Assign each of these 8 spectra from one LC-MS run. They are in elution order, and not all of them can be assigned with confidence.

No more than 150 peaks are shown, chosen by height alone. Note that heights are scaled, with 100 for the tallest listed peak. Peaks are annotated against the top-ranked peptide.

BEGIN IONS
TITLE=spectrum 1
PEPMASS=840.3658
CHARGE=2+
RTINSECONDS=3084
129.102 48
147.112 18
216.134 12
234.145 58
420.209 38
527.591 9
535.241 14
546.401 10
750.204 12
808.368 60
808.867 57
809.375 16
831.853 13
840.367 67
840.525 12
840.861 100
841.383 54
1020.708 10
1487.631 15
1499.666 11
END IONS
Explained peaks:
ion	m/z
y1-H2O	129.10
y1	147.11
b2	216.13
y2	234.15
y4	420.21
y5	535.24
prec-CH4SO^2+	808.37
prec-CH4SO^2+ isotope	808.87
prec-CH4SO^2+ 2nd isotope	809.38
prec-NH3^2+	831.85
prec^2+	840.37
prec^2+ isotope	840.86
y14-CH4SO	1487.63
Potential peptides:
* KSM(ox)SAYC(cam)TSIDGESK (90%)

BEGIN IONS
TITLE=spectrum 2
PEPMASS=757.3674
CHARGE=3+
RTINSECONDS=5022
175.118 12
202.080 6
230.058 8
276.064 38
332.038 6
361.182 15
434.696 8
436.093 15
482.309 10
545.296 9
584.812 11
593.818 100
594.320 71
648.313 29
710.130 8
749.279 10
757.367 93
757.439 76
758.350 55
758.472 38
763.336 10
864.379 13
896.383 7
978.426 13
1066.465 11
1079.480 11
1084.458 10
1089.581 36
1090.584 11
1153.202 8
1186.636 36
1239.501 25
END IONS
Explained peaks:
ion	m/z
b2	202.08
y10^2+	545.30
y11-H2O^2+	584.81
y11^2+	593.82
y11^2+ isotope	594.32
prec^3+	757.37
b8	896.38
b10-H2O	1066.47
b10	1084.46
y10	1089.58
y10 isotope	1090.58
y11	1186.64
Potential peptides:
* SNESNHNLSTPPDDLSSTVKK (60%)
Probable second peptide in the scan: C(cam)DC(cam)TNTDWTGER/2 at m/z 757.78, with y1 175.12, b2 276.06, y3 361.18, b3 436.09, y5 648.31, y6 763.34, y7 864.38, y8 978.43, y9 1079.48, y10 1239.50

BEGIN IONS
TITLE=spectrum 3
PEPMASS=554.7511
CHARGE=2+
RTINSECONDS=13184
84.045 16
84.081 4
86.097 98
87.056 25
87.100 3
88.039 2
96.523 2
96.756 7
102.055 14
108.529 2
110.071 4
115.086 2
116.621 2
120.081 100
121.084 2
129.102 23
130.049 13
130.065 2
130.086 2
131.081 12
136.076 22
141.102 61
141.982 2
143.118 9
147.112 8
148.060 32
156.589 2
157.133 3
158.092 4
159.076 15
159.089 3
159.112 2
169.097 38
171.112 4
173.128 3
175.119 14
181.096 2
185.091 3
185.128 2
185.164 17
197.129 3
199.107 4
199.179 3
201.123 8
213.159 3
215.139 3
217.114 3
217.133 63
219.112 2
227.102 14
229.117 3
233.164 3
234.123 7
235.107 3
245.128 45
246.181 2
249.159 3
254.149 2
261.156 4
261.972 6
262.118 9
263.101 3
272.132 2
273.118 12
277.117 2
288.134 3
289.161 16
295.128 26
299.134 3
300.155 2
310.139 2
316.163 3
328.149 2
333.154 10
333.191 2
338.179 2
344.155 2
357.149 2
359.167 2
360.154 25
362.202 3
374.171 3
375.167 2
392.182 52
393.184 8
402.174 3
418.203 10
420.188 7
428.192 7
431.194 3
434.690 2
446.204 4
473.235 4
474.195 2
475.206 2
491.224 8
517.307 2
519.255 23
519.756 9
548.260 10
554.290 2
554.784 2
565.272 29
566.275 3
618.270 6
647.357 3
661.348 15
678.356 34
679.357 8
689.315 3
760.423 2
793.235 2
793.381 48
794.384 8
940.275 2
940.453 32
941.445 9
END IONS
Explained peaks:
ion	m/z
imm. E-H2O	84.05
imm. N	87.06
imm. E	102.06
imm. F	120.08
imm. F isotope	121.08
y1-H2O	130.05
a2	131.08
y1	148.06
b2	159.08
a3	245.13
b3	273.12
y2-H2O	277.12
y2	295.13
int(ANF)	333.15
y3-H2O	374.17
y3	392.18
y3 isotope	393.18
b4-H2O	402.17
b4	420.19
b5-NH3	474.20
b5	491.22
y5	618.27
y6	689.32
Potential peptides:
* SANFAPEPFE (99%)
Probable second peptide in the scan: APFDLFENR/2 at m/z 554.77, with b2 169.10, y1 175.12, y2 289.16, b3 316.16, y3 418.20, b4 431.19, y4 565.27, y5 678.36, y6 793.38, y7 940.45

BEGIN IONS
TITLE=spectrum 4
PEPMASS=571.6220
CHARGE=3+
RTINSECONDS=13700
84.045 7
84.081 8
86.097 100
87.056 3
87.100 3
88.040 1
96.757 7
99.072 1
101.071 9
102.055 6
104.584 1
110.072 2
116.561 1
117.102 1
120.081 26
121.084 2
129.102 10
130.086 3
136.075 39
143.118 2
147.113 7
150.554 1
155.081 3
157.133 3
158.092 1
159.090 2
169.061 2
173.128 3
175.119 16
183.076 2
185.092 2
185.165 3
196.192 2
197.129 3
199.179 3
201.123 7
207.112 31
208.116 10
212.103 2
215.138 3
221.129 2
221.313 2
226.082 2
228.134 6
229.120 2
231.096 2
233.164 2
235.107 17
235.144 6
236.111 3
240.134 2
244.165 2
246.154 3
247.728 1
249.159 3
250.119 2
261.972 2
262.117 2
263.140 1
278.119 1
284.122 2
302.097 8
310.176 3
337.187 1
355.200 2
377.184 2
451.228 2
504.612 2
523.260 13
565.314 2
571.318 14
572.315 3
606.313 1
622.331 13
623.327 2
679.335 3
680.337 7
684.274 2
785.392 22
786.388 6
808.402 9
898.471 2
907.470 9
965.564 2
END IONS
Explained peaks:
ion	m/z
imm. E-H2O	84.05
imm. L/I	86.10
imm. N	87.06
imm. L/I isotope	87.10
imm. D	88.04
a1	102.06
imm. Y	136.08
y1-NH3	158.09
int(TV-CO)	173.13
y1	175.12
b2-H2O	183.08
int(TV)	201.12
int(YA-CO)	207.11
int(YA-CO) isotope	208.12
int(YA)	235.11
int(YV-CO)	235.14
int(YA) isotope	236.11
y2	246.15
int(YV)	263.14
b3-H2O	284.12
int(DGE)	302.10
int(YVN)	377.18
y4	523.26
y5	622.33
b7-H2O	684.27
y6	785.39
y6 isotope	786.39
y7	898.47
Potential peptides:
* EATVDGELIYVNYAR (90%)

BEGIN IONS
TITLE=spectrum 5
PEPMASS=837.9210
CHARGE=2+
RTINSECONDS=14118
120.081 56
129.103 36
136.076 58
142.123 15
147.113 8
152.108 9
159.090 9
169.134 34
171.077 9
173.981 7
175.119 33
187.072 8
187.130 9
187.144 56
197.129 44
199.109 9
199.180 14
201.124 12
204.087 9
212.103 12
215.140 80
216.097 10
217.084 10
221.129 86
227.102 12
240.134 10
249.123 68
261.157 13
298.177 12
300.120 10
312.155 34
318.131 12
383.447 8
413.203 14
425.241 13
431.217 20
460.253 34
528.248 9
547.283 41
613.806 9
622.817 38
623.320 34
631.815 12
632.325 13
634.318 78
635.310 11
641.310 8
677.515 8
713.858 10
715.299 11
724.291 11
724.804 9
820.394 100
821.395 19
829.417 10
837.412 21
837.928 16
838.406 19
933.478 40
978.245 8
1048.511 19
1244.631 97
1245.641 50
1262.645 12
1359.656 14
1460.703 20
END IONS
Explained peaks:
ion	m/z
imm. W	159.09
y1	175.12
a2	187.14
b2-H2O	197.13
int(PT)	199.11
b2	215.14
int(TD)	217.08
b3-H2O	298.18
int(TTD-H2O)	300.12
int(DPV)	312.16
int(TTD)	318.13
b4-H2O	413.20
int(PVDL)	425.24
b4	431.22
y4	460.25
y5	547.28
y11-H2O^2+	613.81
y11^2+	622.82
y11^2+ isotope	623.32
y6	634.32
y7	820.39
y7 isotope	821.40
prec-NH3^2+	829.42
y8	933.48
y9	1048.51
y11	1244.63
y11 isotope	1245.64
y12	1359.66
y13	1460.70
Potential peptides:
* ITTDPVDLWSSPTSR (99%)

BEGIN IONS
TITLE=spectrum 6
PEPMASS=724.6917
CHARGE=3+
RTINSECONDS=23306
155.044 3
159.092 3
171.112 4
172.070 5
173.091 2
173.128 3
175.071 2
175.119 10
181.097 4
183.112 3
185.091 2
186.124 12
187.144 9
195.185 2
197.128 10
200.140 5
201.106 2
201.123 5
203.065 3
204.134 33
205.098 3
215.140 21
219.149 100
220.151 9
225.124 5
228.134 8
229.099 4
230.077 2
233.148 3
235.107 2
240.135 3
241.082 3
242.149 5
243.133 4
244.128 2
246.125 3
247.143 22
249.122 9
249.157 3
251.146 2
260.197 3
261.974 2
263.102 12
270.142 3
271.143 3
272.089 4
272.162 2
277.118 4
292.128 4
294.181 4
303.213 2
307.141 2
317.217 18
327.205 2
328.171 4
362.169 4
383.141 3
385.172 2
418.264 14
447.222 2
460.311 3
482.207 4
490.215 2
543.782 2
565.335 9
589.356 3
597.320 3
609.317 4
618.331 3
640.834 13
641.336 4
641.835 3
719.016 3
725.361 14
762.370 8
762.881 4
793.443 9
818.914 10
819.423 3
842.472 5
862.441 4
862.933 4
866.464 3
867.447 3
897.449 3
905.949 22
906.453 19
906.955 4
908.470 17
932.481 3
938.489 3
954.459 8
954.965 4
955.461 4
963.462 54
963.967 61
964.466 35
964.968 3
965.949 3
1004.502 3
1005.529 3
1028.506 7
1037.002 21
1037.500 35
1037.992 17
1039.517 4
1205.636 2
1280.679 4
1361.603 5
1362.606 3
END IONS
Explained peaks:
ion	m/z
int(LG)	171.11
int(SS)	175.07
y2-H2O	186.12
int(TL-CO)	187.14
int(TL-H2O)	197.13
y4-NH3^2+	201.12
int(DS)	203.07
y2	204.13
int(TL)	215.14
a2	219.15
a2 isotope	220.15
int(FD-CO)	235.11
int(LQ)	242.15
b2	247.14
int(FT)	249.12
int(FD)	263.10
int(FE)	277.12
y3	317.22
b3	362.17
y4	418.26
y5	565.34
y11^2+	640.83
y11^2+ isotope	641.34
y11^2+ 2nd isotope	641.84
prec-NH3^3+	719.02
y13^2+	762.37
y14^2+	818.91
y14^2+ isotope	819.42
y15^2+	862.44
y16-NH3^2+	897.45
y16^2+	905.95
y16^2+ isotope	906.45
y16^2+ 2nd isotope	906.96
y8	938.49
y17-H2O^2+	954.46
y17-H2O^2+ isotope	954.97
y17-H2O^2+ 2nd isotope	955.46
y17^2+	963.46
y17^2+ isotope	963.97
y17^2+ 2nd isotope	964.47
y17^2+ 3rd isotope	964.97
y18^2+	1037.00
y18^2+ isotope	1037.50
y10-H2O	1205.64
y11	1280.68
Potential peptides:
* VFDSSLQDGREPFEFTLGK (99%)

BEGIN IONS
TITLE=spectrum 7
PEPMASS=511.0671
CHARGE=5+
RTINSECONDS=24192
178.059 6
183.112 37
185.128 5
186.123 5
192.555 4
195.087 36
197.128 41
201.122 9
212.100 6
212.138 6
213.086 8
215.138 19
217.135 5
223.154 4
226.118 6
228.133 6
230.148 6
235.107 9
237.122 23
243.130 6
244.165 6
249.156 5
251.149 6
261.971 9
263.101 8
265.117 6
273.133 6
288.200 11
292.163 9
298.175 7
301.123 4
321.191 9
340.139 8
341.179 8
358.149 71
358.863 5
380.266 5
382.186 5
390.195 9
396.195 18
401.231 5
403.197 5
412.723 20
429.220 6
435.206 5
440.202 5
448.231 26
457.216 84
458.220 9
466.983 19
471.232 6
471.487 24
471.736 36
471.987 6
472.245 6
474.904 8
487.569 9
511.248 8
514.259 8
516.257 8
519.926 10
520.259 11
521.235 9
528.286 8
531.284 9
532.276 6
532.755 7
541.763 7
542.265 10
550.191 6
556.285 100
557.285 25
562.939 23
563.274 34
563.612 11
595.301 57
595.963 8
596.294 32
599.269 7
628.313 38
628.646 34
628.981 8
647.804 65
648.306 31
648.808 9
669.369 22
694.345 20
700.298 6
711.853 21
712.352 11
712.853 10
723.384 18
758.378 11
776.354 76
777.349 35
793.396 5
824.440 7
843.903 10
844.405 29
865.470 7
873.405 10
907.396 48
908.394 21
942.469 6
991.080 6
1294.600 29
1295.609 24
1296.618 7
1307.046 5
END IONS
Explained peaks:
ion	m/z
int(VT-H2O)	183.11
b2	195.09
int(PV)	197.13
int(VT)	201.12
int(TK-H2O)	212.14
int(PD)	213.09
int(TK)	230.15
int(TY-CO)	237.12
int(TY)	265.12
y2	288.20
int(YK)	292.16
int(PVT)	298.18
b3-H2O	340.14
int(KPD)	341.18
b3	358.15
y6^2+	412.72
a4	429.22
y3	448.23
b4	457.22
b4 isotope	458.22
y19^5+	472.25
y11^3+	474.90
a5	528.29
y8-H2O^2+	532.76
y8^2+	541.76
y8^2+ isotope	542.27
b5	556.29
b5 isotope	557.29
y13^3+	562.94
y13^3+ isotope	563.27
y13^3+ 2nd isotope	563.61
y4	595.30
y14^3+	595.96
y15^3+	628.31
y15^3+ isotope	628.65
y15^3+ 2nd isotope	628.98
y10^2+	647.80
y10^2+ isotope	648.31
y10^2+ 2nd isotope	648.81
b6	669.37
y11^2+	711.85
y11^2+ isotope	712.35
y11^2+ 2nd isotope	712.85
y6	824.44
y13^2+	843.90
y10	1294.60
y10 isotope	1295.61
y10 2nd isotope	1296.62
Potential peptides:
* GHYVVIPVTYKPDEETKFC(cam)LR (99%)

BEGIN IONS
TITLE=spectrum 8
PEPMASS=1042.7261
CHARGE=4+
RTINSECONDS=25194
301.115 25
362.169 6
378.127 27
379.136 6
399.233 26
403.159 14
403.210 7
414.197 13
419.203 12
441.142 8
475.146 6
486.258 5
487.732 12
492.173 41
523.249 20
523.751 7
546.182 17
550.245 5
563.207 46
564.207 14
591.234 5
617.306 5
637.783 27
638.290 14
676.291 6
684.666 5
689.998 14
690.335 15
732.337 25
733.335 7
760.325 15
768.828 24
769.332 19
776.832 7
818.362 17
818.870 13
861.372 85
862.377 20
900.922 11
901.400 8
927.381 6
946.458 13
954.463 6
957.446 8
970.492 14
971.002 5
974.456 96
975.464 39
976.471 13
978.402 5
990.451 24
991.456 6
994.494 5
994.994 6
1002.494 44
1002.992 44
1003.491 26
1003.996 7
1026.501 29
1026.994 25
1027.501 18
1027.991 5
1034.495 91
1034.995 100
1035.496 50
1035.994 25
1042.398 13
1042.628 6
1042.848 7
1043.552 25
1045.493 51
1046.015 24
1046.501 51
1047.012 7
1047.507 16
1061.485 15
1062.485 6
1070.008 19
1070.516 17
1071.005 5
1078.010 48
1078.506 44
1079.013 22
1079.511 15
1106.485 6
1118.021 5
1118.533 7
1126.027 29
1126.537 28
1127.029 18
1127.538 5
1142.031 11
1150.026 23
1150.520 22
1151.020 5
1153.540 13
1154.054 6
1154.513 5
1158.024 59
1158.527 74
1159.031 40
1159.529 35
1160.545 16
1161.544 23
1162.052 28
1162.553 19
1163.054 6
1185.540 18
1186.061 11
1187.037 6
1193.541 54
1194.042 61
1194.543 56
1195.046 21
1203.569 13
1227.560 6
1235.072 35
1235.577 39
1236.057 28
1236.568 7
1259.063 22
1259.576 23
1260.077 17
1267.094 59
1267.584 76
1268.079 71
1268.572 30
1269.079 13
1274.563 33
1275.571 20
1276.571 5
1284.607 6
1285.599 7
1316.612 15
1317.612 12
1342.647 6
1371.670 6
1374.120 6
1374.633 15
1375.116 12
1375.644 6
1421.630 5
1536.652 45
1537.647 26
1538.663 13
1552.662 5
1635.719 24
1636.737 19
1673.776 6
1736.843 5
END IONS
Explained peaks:
ion	m/z
int(AND)	301.12
int(FDV)	362.17
int(DFD)	378.13
b3	399.23
int(IAND)	414.20
y3	419.20
b8^2+	487.73
int(NDFD)	492.17
b9^2+	523.25
b9^2+ isotope	523.75
y4	550.25
b5	617.31
b11^2+	637.78
b11^2+ isotope	638.29
y18^3+	690.00
y18^3+ isotope	690.34
b6	732.34
b6 isotope	733.34
b13-NH3^2+	760.33
b13^2+	768.83
b13^2+ isotope	769.33
b14^2+	818.36
b14^2+ isotope	818.87
b7	861.37
b7 isotope	862.38
y15^2+	900.92
a8	946.46
y16^2+	957.45
b8	974.46
b8 isotope	975.46
b8 2nd isotope	976.47
y8-CH4SO	978.40
y18-CH4SO^2+	1002.49
y18-CH4SO^2+ isotope	1002.99
y18-CH4SO^2+ 2nd isotope	1003.49
y18-CH4SO^2+ 3rd isotope	1004.00
y18^2+	1034.50
y18^2+ isotope	1035.00
y18^2+ 2nd isotope	1035.50
y18^2+ 3rd isotope	1035.99
b9	1045.49
y19-CH4SO^2+	1046.02
b9 isotope	1046.50
b9 2nd isotope	1047.51
y19^2+	1078.01
y19^2+ isotope	1078.51
y19^2+ 2nd isotope	1079.01
y19^2+ 3rd isotope	1079.51
y9-CH4SO	1106.49
y20-CH4SO^2+	1126.03
y20-CH4SO^2+ isotope	1126.54
y20^2+	1158.02
y20^2+ isotope	1158.53
y20^2+ 2nd isotope	1159.03
y20^2+ 3rd isotope	1159.53
y21-CH4SO^2+	1161.54
y21-CH4SO^2+ isotope	1162.05
y21-CH4SO^2+ 2nd isotope	1162.55
y21-CH4SO^2+ 3rd isotope	1163.05
y21^2+	1193.54
y21^2+ isotope	1194.04
y21^2+ 2nd isotope	1194.54
y21^2+ 3rd isotope	1195.05
b11	1274.56
b11 isotope	1275.57
b11 2nd isotope	1276.57
y23-CH4SO^2+	1284.61
y23^2+	1316.61
y24^2+	1374.12
y24^2+ isotope	1374.63
b12	1421.63
b13	1536.65
b13 isotope	1537.65
b13 2nd isotope	1538.66
b14	1635.72
Potential peptides:
* RLESMDEIANDFDVFAC(cam)SPGLGAFELLKDETM(ox)MPM(ox)R (60%)
* RLESMDEIANDFDVFAC(cam)SPGLGAFELLKDETM(ox)M(ox)PMR (35%)

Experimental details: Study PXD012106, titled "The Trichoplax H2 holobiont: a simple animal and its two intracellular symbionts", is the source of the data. Sample organism: Trichoplax sp. H2. Experimental condition: material: whole animals. Protease for the digest: trypsin. Instrument and fragmentation method: Q Exactive, HCD.